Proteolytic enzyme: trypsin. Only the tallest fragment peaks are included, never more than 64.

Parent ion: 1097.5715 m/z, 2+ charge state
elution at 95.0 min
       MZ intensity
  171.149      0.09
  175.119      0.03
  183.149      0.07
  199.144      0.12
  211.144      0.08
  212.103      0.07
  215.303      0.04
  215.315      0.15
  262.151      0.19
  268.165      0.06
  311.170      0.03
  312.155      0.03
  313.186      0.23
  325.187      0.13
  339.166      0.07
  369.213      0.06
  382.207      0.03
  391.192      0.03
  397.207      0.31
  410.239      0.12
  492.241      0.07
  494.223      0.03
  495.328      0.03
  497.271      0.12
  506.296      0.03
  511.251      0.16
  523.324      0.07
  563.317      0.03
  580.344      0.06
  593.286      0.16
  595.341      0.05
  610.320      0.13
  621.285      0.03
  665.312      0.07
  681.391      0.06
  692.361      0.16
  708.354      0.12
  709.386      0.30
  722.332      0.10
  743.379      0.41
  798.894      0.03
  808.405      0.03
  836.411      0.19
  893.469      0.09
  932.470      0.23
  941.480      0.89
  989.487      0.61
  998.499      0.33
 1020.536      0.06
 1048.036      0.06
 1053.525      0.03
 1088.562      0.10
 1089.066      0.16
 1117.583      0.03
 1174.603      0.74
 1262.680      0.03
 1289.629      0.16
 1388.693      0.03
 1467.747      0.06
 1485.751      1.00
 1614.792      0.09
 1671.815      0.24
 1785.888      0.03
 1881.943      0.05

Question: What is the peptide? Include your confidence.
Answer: VVNPLGEPVDGKGPIETTESR (prob. 0.99)

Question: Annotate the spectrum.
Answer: 171.149 = a2; 175.119 = y1; 183.149 = internal-PL-CO; 199.144 = b2; 211.144 = internal-PL; 212.103 = internal-NP; 262.151 = y2; 268.165 = internal-PLG; 311.170 = internal-VNP; 312.155 = internal-PVD; 313.186 = b3; 325.187 = internal-NPL; 382.207 = internal-NPLG; 391.192 = y3; 397.207 = internal-PLGE; 410.239 = b4; 492.241 = y4; 495.328 = a5; 497.271 = internal-PVDGK; 506.296 = b5-NH3; 523.324 = b5; 563.317 = b6-NH3; 580.344 = b6; 593.286 = y5; 681.391 = a7; 692.361 = b7-NH3; 709.386 = b7; 722.332 = y6; 743.379 = y14++; 798.894 = y15-H2O++; 836.411 = y16++; 893.469 = b18-H2O++; 932.470 = y8; 941.480 = y18++; 989.487 = y9; 998.499 = y19++; 1020.536 = b10; 1048.036 = y20++; 1088.562 = precursor-H2O++; 1089.066 = precursor-H2O++ M+1; 1117.583 = y10; 1174.603 = y11; 1262.680 = b13; 1289.629 = y12; 1388.693 = y13; 1467.747 = y14-H2O; 1485.751 = y14; 1614.792 = y15; 1671.815 = y16; 1881.943 = y18

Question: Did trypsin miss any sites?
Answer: Cleavage did not occur after K12; the total is 1.

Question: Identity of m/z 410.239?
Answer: The peak at m/z 410.239 is assigned to b4, which represents the first 4 residues (VVNP), charge 1+.